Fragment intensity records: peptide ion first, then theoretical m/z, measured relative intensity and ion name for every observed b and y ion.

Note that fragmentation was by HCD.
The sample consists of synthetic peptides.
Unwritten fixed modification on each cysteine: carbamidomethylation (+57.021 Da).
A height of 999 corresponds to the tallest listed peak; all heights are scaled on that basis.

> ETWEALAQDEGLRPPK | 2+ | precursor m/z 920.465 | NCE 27
pic 147.113 / 45 (y1), pic 231.098 / 38 (b2), pic 244.166 / 60 (y2), pic 341.218 / 562 (y3), pic 417.177 / 95 (b3),
pic 497.319 / 239 (y4), pic 546.219 / 121 (b4), pic 555.799 / 42 (y10^2), pic 610.404 / 50 (y5), pic 612.341 / 77 (y11^2),
pic 617.257 / 236 (b5), pic 647.859 / 171 (y12^2), pic 667.425 / 223 (y6), pic 712.381 / 86 (y13^2), pic 730.341 / 177 (b6),
pic 796.468 / 315 (y7), pic 801.378 / 107 (b7), pic 805.420 / 300 (y14^2), pic 855.944 / 119 (y15^2), pic 929.436 / 33 (b8),
pic 1039.553 / 483 (y9), pic 1044.463 / 47 (b9), pic 1110.590 / 999 (y10), pic 1223.674 / 474 (y11), pic 1230.527 / 31 (b11),
pic 1294.711 / 367 (y12), pic 1343.611 / 26 (b12), pic 1423.754 / 138 (y13), pic 1499.713 / 398 (b13), pic 1609.833 / 38 (y14)

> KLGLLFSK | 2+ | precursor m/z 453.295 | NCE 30
pic 147.113 / 259 (y1), pic 234.145 / 438 (y2), pic 242.186 / 119 (b2), pic 299.208 / 19 (b3), pic 380.242 / 4 (b7^2),
pic 381.213 / 432 (y3), pic 389.247 / 12 (y7^2), pic 412.292 / 42 (b4), pic 494.297 / 190 (y4), pic 525.376 / 96 (b5),
pic 607.381 / 59 (y5), pic 664.403 / 999 (y6), pic 672.444 / 80 (b6), pic 759.476 / 87 (b7), pic 777.487 / 737 (y7)

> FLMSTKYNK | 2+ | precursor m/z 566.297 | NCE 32
pic 147.113 / 188 (y1), pic 261.156 / 694 (y2), pic 261.160 / 694 (b2), pic 370.701 / 41 (y6^2), pic 392.200 / 22 (b3),
pic 424.219 / 163 (y3), pic 436.221 / 240 (y7^2), pic 436.223 / 240 (b7^2), pic 479.232 / 18 (b4), pic 492.763 / 174 (y8^2),
pic 552.314 / 78 (y4), pic 653.362 / 136 (y5), pic 740.394 / 512 (y6), pic 871.434 / 999 (y7), pic 871.438 / 999 (b7),
pic 984.518 / 130 (y8)